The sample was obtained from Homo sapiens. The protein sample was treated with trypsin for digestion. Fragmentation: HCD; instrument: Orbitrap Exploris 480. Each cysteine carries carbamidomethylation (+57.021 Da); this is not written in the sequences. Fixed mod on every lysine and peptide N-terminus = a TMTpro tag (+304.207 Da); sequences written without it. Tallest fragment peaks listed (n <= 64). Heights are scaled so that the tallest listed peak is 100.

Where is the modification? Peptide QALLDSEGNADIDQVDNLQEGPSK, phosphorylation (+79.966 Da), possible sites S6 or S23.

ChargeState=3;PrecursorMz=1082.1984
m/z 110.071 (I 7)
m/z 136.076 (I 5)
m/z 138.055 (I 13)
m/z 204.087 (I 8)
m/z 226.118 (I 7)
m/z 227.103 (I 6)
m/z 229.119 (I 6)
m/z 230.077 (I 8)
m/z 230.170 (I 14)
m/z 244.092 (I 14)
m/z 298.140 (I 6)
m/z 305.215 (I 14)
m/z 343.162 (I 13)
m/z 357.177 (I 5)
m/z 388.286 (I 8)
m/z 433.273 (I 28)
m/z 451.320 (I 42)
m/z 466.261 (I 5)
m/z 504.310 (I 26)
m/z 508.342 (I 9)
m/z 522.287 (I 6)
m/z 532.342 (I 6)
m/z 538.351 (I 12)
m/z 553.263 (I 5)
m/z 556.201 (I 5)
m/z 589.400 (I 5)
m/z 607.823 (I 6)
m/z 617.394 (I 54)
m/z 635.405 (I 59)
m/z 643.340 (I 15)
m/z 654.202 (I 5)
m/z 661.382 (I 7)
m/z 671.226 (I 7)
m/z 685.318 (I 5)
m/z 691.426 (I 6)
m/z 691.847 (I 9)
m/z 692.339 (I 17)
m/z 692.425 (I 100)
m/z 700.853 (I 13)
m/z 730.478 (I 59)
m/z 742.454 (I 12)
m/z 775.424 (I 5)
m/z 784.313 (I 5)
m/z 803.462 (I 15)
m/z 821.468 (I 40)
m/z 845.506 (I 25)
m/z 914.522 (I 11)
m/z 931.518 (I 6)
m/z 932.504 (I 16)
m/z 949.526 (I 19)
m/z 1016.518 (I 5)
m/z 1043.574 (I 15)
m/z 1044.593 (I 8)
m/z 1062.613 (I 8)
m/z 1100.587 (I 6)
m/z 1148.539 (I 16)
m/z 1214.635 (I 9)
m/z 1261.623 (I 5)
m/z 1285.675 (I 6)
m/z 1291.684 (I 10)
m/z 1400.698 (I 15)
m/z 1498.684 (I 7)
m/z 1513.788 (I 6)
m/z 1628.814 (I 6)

It is on S6, making the peptide QALLDS(ph)EGNADIDQVDNLQEGPSK. y3 at 635.405, y4 at 692.425 and y5 at 821.468 will fit S6 but will not fit S23.

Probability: 99%
Identified fragments: 229.119 LD internal; 230.077 DN internal; 244.092 DQ internal; 305.215 cleaved tag; 343.162 DQV internal; 357.177 IDQ internal; 433.273 b1; 451.320 y1; 466.261 y6-H2O^2+; 504.310 b2; 538.351 y2; 589.400 a3; 617.394 b3; 635.405 y3; 692.425 y4; 730.478 b4; 803.462 y5-H2O; 821.468 y5; 845.506 b5; 914.522 b6-H3PO4; 931.518 y6-H2O; 932.504 y6-NH3; 949.526 y6; 1043.574 b7-H3PO4; 1044.593 y7-H2O; 1062.613 y7; 1100.587 b8-H3PO4; 1214.635 b9-H3PO4; 1285.675 b10-H3PO4; 1291.684 y9; 1400.698 b11-H3PO4; 1498.684 b11; 1513.788 b12-H3PO4; 1628.814 b13-H3PO4